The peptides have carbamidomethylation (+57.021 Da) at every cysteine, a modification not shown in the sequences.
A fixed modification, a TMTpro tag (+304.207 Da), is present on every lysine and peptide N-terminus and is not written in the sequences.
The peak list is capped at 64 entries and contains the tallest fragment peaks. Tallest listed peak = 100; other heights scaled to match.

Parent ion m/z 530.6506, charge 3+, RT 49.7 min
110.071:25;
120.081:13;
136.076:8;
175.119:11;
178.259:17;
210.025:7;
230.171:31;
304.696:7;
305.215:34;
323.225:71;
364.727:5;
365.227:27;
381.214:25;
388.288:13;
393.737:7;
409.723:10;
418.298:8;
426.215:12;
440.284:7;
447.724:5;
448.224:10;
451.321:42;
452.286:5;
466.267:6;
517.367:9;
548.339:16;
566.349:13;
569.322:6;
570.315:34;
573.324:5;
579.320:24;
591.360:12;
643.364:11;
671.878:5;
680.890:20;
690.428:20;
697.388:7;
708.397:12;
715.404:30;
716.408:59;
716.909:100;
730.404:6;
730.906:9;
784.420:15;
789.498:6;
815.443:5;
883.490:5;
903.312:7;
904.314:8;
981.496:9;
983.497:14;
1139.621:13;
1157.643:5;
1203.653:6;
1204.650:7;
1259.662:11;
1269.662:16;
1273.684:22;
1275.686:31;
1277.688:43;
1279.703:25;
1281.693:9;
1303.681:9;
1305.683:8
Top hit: FRVVSMDK (0.99)
PTMs: only the fixed ones
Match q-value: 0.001
Order taken from the database: none
What each peak is:
110.071:25 (unassigned);
120.081:13 (imm. F);
136.076:8 (unassigned);
175.119:11 (unassigned);
178.259:17 (unassigned);
210.025:7 (unassigned);
230.171:31 (unassigned);
304.696:7 (b2++);
305.215:34 (cleaved tag);
323.225:71 (unassigned);
364.727:5 (unassigned);
365.227:27 (unassigned);
381.214:25 (unassigned);
388.288:13 (unassigned);
393.737:7 (unassigned);
409.723:10 (unassigned);
418.298:8 (unassigned);
426.215:12 (unassigned);
440.284:7 (unassigned);
447.724:5 (unassigned);
448.224:10 (unassigned);
451.321:42 (y1+);
452.286:5 (b1+);
466.267:6 (unassigned);
517.367:9 (unassigned);
548.339:16 (y2-H2O+);
566.349:13 (y2+);
569.322:6 (unassigned);
570.315:34 (b7++);
573.324:5 (unassigned);
579.320:24 (unassigned);
591.360:12 (b2-NH3+);
643.364:11 (unassigned);
671.878:5 (unassigned);
680.890:20 (unassigned);
690.428:20 (b3-NH3+);
697.388:7 (y3+);
708.397:12 (unassigned);
715.404:30 (unassigned);
716.408:59 (unassigned);
716.909:100 (unassigned);
730.404:6 (unassigned);
730.906:9 (unassigned);
784.420:15 (y4+);
789.498:6 (b4-NH3+);
815.443:5 (unassigned);
883.490:5 (y5+);
903.312:7 (unassigned);
904.314:8 (unassigned);
981.496:9 (unassigned);
983.497:14 (unassigned);
1139.621:13 (b7+);
1157.643:5 (unassigned);
1203.653:6 (unassigned);
1204.650:7 (unassigned);
1259.662:11 (unassigned);
1269.662:16 (unassigned);
1273.684:22 (unassigned);
1275.686:31 (unassigned);
1277.688:43 (unassigned);
1279.703:25 (unassigned);
1281.693:9 (unassigned);
1303.681:9 (unassigned);
1305.683:8 (unassigned)

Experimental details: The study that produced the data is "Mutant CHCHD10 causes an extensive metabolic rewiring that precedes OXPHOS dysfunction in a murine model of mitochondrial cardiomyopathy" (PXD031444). The biological source of the sample is Mus musculus. Experimental condition: material: heart. For digestion, trypsin was used. The peptide ions were fragmented by HCD; the mass spectrometer was Orbitrap Fusion Lumos.